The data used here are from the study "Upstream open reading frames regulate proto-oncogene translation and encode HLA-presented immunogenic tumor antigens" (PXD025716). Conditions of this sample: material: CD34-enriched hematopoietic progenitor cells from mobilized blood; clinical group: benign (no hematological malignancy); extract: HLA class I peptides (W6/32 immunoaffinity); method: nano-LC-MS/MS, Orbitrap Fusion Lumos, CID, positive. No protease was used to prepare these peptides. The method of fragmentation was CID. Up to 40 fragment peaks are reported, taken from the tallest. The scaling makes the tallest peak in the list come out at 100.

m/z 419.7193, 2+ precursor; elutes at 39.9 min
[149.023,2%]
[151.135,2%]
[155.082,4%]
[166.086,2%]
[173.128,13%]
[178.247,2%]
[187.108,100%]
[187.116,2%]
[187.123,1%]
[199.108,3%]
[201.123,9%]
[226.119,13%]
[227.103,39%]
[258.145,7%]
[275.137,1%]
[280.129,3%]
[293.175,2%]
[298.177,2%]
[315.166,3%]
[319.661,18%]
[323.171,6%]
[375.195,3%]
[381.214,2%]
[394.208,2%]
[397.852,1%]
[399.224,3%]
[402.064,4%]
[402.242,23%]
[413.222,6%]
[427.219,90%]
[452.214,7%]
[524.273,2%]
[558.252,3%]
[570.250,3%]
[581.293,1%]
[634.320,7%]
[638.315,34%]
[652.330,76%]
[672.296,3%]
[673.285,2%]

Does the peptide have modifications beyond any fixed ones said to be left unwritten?
Modifications to report: none.

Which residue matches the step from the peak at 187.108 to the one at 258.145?
They sit 71.037 apart, and that matches alanine (A) (residue mass 71.037).

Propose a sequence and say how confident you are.
SLPEPGAPA
Probability: 0.99

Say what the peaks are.
  155.082 int PG
  173.128 a2
  187.108 y2
  199.108 int PE-CO
  201.123 b2
  226.119 int PGA
  227.103 int PE
  258.145 y3
  298.177 b3
  315.166 y4
  323.171 int PGAP
  399.224 a4
  427.219 b4
  452.214 int PEPGA
  524.273 b5
  581.293 b6
  634.320 b7-H2O
  638.315 y7
  652.330 b7

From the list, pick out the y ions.
y2, y3, y4 and y7.